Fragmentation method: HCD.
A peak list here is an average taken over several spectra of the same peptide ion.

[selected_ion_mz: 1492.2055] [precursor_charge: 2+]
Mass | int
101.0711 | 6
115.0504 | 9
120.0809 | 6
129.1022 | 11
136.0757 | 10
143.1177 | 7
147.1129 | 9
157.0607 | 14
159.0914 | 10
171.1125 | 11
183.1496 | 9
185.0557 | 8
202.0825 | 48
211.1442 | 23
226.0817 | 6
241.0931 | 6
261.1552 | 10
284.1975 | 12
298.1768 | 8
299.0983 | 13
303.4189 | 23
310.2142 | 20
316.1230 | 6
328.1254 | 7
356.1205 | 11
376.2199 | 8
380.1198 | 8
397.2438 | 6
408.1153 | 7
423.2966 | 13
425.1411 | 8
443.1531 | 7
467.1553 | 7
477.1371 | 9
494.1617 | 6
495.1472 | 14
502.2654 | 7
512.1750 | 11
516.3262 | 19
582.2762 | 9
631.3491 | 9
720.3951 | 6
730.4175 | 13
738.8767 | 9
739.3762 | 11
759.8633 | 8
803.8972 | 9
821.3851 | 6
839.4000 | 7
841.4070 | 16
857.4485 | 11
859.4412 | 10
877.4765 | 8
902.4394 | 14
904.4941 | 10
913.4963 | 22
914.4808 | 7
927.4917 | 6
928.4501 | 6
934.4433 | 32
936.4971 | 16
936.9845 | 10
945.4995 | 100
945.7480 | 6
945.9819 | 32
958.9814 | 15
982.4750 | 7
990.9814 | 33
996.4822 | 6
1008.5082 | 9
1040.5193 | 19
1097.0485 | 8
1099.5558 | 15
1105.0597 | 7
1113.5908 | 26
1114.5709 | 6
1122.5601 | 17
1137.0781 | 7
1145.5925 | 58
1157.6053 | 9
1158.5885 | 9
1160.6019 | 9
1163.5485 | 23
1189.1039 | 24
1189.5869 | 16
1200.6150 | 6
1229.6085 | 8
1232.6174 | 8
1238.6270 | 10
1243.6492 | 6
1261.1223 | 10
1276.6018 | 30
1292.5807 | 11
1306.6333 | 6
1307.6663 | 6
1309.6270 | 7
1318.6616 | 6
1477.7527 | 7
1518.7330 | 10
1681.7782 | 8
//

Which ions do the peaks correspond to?
101.0711: immonium Q, 129.1022: y1-H2O, 136.0757: immonium Y, 147.1129: y1, 159.0914: immonium W, 261.1552: y3, 298.1768: int. SPL, 310.2142: int. PLV, 316.1230: int. SNN, 397.2438: int. SPLV, 423.2966: int. PLVL, 516.3262: y5, 631.3491: y6, 730.4175: y7, 759.8633: y14++, 841.4070: y15++, 902.4394: y16-CH4SO++, 934.4433: y16++, 958.9814: y17-CH4SO++, 982.4750: y17-NH3++, 990.9814: y17++, 1008.5082: y18-CH4SO++, 1040.5193: y18++, 1097.0485: y19++, 1099.5558: y11-CH4SO, 1113.5908: y20-CH4SO++, 1137.0781: y20-NH3++, 1145.5925: y20++, 1163.5485: y11, 1189.1039: y21++, 1189.5869: y21++ iso1, 1200.6150: y22-CH4SO++, 1232.6174: y22++, 1238.6270: b12-CH4SO, 1261.1223: y23++, 1309.6270: y24-NH3++, 1518.7330: y14, 1681.7782: y15

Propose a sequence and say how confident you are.
M[Oxidation]SNNGSSPLVLWYNQLGM[Oxidation]NDVDRVGGK
Confidence in the match: almost certain, 99%
Could also be: none in contention

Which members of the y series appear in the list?
y1, y3, y5, y6, y7, y11, y14, y15, y16, y17, y18, y19, y20, y21, y22 and y23.

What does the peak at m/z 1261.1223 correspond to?
The peak at m/z 1261.1223 is y23++: the last 23 residues (GSSPLVLWYNQLGMNDVDRVGGK), charge 2+.

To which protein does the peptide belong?
Phosphoenolpyruvate synthase (ppsA, P23538), residues 1 to 27.